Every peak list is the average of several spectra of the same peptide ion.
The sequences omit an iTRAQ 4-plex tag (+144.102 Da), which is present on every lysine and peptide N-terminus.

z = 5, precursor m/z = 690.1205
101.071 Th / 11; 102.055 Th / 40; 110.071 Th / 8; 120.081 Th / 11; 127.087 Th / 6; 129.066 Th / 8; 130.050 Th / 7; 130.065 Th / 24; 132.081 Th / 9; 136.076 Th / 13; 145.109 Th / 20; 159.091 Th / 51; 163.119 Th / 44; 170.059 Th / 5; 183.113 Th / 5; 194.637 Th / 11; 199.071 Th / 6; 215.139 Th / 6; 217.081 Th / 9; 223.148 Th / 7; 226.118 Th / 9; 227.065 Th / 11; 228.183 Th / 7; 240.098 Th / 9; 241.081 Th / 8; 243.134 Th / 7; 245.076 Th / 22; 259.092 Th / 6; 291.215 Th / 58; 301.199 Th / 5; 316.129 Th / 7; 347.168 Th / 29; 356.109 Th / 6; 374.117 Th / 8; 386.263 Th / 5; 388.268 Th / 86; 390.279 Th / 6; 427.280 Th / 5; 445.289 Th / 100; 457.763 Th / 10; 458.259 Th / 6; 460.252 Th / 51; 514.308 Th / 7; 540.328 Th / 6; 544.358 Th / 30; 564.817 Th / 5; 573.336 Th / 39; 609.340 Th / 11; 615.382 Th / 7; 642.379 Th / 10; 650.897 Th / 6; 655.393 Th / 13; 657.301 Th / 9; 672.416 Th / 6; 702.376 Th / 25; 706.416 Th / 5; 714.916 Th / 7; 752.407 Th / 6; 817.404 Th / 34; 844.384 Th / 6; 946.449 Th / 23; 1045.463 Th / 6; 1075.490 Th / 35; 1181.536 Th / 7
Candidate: SDLIEDEELEDTGKGS[Phospho]EDEWEQVGPK, likely, 65%; alternatively SDLIEDEELEDT[Phospho]GKGSEDEWEQVGPK, unlikely, 30%
Protein: Ubiquitin carboxyl-terminal hydrolase 10 (Usp10, P52479)
Organism: Mus musculus
Peak labels, assuming the first: 101.07 [imm(Q)], 102.06 [imm(E)], 145.11 [intact tag], 159.09 [imm(W)], 194.64 [y2²⁺], 199.07 [int DT-H2O], 215.14 [int IE-CO], 217.08 [int DT], 223.15 [y3²⁺], 227.07 [int ED-H2O], 241.08 [int EE-H2O], 243.13 [int IE], 245.08 [int ED], 259.09 [int EE], 291.22 [y1], 316.13 [int EW], 347.17 [b2], 356.11 [int EDE-H2O], 374.12 [int EDE], 388.27 [y2], 427.28 [y3-H2O], 445.29 [y3], 460.25 [b3], 544.36 [y4], 573.34 [b4], 655.39 [y5-NH3], 672.42 [y5], 702.38 [b5], 817.40 [b6], 946.45 [b7], 1075.49 [b8], 1181.54 [b19-H3PO4²⁺]

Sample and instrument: Organism of origin: Mus musculus. The method of fragmentation was HCD.